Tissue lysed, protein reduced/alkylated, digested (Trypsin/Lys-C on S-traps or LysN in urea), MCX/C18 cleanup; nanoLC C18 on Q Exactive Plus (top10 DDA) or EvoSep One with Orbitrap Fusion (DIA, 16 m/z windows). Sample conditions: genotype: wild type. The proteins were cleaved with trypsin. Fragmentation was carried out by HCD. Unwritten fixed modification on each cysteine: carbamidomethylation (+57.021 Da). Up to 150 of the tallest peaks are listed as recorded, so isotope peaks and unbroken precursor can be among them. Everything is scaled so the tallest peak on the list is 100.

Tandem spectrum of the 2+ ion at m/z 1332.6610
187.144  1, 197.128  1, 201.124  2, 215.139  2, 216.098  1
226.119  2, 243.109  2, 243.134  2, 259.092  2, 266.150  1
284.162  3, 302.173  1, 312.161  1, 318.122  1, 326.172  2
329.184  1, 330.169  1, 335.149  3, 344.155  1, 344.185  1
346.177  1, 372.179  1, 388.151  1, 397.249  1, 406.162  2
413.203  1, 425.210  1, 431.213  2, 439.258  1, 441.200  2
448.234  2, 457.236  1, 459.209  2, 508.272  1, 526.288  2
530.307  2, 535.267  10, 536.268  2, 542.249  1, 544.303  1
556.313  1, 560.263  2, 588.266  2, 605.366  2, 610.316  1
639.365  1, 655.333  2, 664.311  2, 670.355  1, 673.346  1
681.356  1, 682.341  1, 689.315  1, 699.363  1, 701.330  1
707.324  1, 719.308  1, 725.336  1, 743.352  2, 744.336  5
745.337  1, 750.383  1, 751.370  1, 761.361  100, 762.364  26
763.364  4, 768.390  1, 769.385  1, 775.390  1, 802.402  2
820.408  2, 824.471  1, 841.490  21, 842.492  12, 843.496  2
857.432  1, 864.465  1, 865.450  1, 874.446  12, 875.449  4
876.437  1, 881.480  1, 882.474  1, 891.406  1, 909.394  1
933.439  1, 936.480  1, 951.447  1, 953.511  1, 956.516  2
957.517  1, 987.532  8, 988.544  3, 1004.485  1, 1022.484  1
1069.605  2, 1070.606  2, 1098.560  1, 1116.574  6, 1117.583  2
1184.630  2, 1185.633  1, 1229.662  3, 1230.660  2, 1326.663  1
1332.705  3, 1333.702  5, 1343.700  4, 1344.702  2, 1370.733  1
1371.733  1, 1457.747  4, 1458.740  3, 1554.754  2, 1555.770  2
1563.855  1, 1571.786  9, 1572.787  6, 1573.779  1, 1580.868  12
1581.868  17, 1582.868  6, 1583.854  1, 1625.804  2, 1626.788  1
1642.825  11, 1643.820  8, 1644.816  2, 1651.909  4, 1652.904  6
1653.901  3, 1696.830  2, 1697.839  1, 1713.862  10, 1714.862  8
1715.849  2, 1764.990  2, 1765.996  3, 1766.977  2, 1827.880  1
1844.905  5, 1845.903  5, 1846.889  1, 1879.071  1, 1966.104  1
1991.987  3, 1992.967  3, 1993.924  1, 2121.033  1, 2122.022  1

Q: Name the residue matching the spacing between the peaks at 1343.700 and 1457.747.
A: The gap is 114.047, which matches asparagine (N), residue mass 114.043.

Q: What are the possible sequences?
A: LTSLEEFMAANNNLELIPESLCR, probability 0.98

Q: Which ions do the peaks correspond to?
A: 761.361 y6 | 762.364 y6+i | 874.446 y7 | 1642.825 y14 | 535.267 y4 | 1713.862 y15 | 1571.786 y13 | 987.532 y8 | 1643.820 y14+i | 1714.862 y15+i | 1116.574 y9 | 1572.787 y13+i | 1844.905 y16 | 744.336 y6-NH3 | 1845.903 y16+i | 875.449 y7+i | 1457.747 y12 | 763.364 y6+2i | 1343.700 y11 | 1229.662 y10 | 284.162 b3-H2O | 1458.740 y12+i | 335.149 y2 | 988.544 y8+i | 1991.987 y17 | 1117.583 y9+i | 215.139 b2 | 1644.816 y14+2i | 243.134 int LE | 1554.754 y13-NH3 | 1625.804 y14-NH3 | 1344.702 y11+i | 743.352 y6-H2O | 448.234 y3 | 664.311 y5 | 536.268 y4+i | 1696.830 y15-NH3 | 431.213 y3-NH3 | 1230.660 y10+i | 1555.770 y13-NH3+i | 655.333 b6-H2O | 802.402 b7-H2O | 820.408 b7 | 459.209 int SLEE | 406.162 int EEF | 259.092 int EE | 201.124 int SL | 526.288 b5-H2O | 673.346 b6 | 745.337 y6-NH3+i | 372.179 int LEE | 2122.022 y18+i | 318.122 y2-NH3 | 2121.033 y18 | 397.249 b4-H2O | 1004.485 b9-H2O | 1697.839 y15-NH3+i | 1573.779 y13+2i | 933.439 b8-H2O | 1022.484 b9 | 187.144 a2 | 197.128 b2-H2O | 857.432 y15²⁺ | 1827.880 y16-NH3 | 388.151 int EEF-H2O | 951.447 b8 | 544.303 b5 | 1098.560 y9-H2O | 1326.663 y11-NH3 | 330.169 int SLE | 302.173 b3

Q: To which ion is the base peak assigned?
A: m/z 761.361 is due to y6, that is, the last 6 residues (PESLCR), charge 1+.

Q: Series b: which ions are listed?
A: b2, b3, b5, b6, b7, b8 and b9.

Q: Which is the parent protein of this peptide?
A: Protein flightless-1 homolog (Flii, Q9JJ28), residues 316 to 338.

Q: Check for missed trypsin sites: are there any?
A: None were missed.